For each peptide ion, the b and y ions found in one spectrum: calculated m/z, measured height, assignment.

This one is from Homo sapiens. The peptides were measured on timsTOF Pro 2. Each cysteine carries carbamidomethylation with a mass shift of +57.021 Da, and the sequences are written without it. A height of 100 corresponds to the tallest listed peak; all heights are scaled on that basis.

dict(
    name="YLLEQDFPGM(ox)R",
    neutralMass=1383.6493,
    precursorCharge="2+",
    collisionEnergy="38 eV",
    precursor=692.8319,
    masses=[277.155, 379.176, 390.239, 476.229, 519.281, 623.297, 647.340, 738.324, 762.367, 866.383, 909.435, 995.425, 1063.510, 1108.509, 1221.593],
    heights=[77.9, 44.8, 50.7, 100.0, 24.3, 45.6, 9.6, 33.8, 53.7, 61.8, 56.6, 53.7, 37.5, 77.9, 24.3],
    ann=["b2", "y3", "b3", "y4", "b4", "y5", "b5", "y6", "b6", "y7", "b7", "y8", "b9", "y9", "y10"]
)

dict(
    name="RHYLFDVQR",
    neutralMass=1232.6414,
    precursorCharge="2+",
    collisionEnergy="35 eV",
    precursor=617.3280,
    masses=[402.246, 664.341, 717.383, 777.425, 832.410, 931.478, 940.489, 1059.537, 1077.548],
    heights=[77.2, 60.9, 100.0, 34.8, 70.7, 56.5, 88.0, 53.3, 59.8],
    ann=["y3", "y5", "b5", "y6", "b6", "b7", "y7", "b8", "y8"]
)

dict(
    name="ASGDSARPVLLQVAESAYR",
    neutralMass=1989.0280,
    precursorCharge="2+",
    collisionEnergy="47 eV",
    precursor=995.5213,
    masses=[409.219, 496.251, 645.295, 841.416, 1294.711, 1365.749, 1494.791],
    heights=[59.1, 51.6, 60.2, 52.7, 100.0, 67.7, 74.2],
    ann=["y3", "y4", "b7", "b9", "b13", "b14", "b15"]
)

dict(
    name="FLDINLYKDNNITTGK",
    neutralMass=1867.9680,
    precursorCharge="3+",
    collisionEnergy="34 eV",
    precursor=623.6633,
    masses=[376.187, 406.230, 489.271, 519.314, 577.296, 690.859, 747.400, 747.402, 782.904, 804.915, 861.457, 861.938, 862.427, 990.521],
    heights=[60.9, 36.3, 43.0, 10.1, 15.6, 100.0, 46.4, 35.2, 44.7, 30.7, 37.4, 43.0, 40.2, 38.5],
    ann=["b3", "y4", "b4", "y5", "y10^2+", "y12^2+", "y7", "y13^2+", "b13^2+", "y14^2+", "y15^2+", "b15^2+", "y8", "y9"]
)

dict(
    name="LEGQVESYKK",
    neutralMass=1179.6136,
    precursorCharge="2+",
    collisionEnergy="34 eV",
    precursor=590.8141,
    masses=[300.155, 428.214, 525.303, 654.346, 753.414, 938.494, 1067.537],
    heights=[100.0, 61.4, 31.6, 42.1, 49.1, 80.7, 33.3],
    ann=["b3", "b4", "y4", "y5", "y6", "y8", "y9"]
)

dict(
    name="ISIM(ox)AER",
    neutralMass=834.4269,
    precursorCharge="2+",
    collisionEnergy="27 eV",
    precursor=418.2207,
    masses=[375.199, 522.234, 532.280, 635.318, 722.350],
    heights=[17.1, 33.4, 38.7, 31.6, 100.0],
    ann=["y3", "y4", "b5", "y5", "y6"]
)

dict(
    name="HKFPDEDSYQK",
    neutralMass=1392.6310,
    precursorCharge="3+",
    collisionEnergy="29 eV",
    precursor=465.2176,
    masses=[255.645, 275.171, 377.680, 413.230, 435.193, 438.235, 478.709, 491.212, 510.282, 525.267, 625.309, 640.294, 754.352, 769.336, 869.379, 884.363, 956.411, 1119.474],
    heights=[77.9, 48.1, 85.6, 83.6, 69.2, 66.4, 90.4, 100.0, 67.3, 57.7, 67.3, 52.9, 62.5, 76.0, 64.4, 60.6, 57.7, 68.3],
    ann=["b4^2+", "y2", "b6^2+", "b3", "b7^2+", "y3", "b8^2+", "y8^2+", "b4", "y4", "b5", "y5", "b6", "y6", "b7", "y7", "b8", "b9"]
)

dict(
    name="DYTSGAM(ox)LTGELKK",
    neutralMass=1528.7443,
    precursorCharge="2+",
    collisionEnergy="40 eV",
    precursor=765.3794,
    masses=[279.098, 380.145, 467.177, 595.236, 675.404, 788.488, 935.523, 1006.560, 1063.582, 1142.467, 1150.614, 1251.661, 1255.551],
    heights=[47.7, 100.0, 58.4, 44.6, 53.9, 46.9, 64.6, 37.7, 54.6, 7.7, 32.3, 47.7, 20.0],
    ann=["b2", "b3", "b4", "b6", "y6", "y7", "y8", "y9", "y10", "b11", "y11", "y12", "b12"]
)

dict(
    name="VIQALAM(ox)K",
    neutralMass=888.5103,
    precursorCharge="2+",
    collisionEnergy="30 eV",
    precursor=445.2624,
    masses=[365.185, 478.269, 549.307, 677.365, 790.449],
    heights=[81.4, 48.8, 94.2, 100.0, 29.1],
    ann=["y3", "y4", "y5", "y6", "y7"]
)

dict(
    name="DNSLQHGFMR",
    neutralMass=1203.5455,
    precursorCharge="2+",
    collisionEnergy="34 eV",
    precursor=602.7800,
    masses=[317.109, 510.249, 647.308, 752.332, 775.367, 888.451, 899.401],
    heights=[98.9, 88.6, 84.1, 100.0, 71.6, 71.6, 39.8],
    ann=["b3", "y4", "y5", "b7", "y6", "y7", "b8"]
)

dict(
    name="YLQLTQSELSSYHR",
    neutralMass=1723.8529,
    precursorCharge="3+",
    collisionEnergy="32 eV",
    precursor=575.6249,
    masses=[277.155, 312.178, 381.698, 405.213, 475.241, 518.297, 553.765, 562.273, 604.289, 619.345, 649.305, 660.831, 724.860, 747.404, 762.389, 781.402, 834.436, 891.432, 963.478, 978.464, 1106.522, 1207.570],
    heights=[30.6, 29.6, 44.4, 28.1, 39.8, 44.4, 32.2, 51.0, 34.2, 42.8, 100.0, 31.1, 44.9, 31.6, 65.3, 31.1, 41.3, 33.7, 23.0, 55.6, 40.3, 36.2],
    ann=["b2", "y2", "y6^2+", "b3", "y3", "b4", "y9^2+", "y4", "y10^2+", "b5", "y5", "y11^2+", "y12^2+", "b6", "y6", "y13^2+", "b7", "y7", "b8", "y8", "y9", "y10"]
)

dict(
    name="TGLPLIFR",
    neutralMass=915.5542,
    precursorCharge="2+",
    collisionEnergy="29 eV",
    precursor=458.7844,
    masses=[272.160, 322.187, 435.271, 548.355, 595.381, 645.408, 758.492, 815.514],
    heights=[9.2, 43.7, 84.0, 58.8, 45.4, 71.4, 100.0, 31.9],
    ann=["b3", "y2", "y3", "y4", "b6", "y5", "y6", "y7"]
)

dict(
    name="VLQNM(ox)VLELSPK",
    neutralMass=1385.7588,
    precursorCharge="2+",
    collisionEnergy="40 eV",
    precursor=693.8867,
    masses=[244.166, 331.198, 444.282, 455.261, 573.324, 602.297, 686.408, 785.477, 814.449, 932.512, 1046.555, 1056.576, 1143.608, 1174.614, 1240.661, 1287.698],
    heights=[35.0, 100.0, 49.6, 36.5, 52.5, 24.8, 43.1, 38.0, 49.6, 32.8, 48.2, 59.1, 32.1, 45.3, 16.1, 19.0],
    ann=["y2", "y3", "y4", "b4", "y5", "b5", "y6", "y7", "b7", "y8", "y9", "b9", "b10", "y10", "b11", "y11"]
)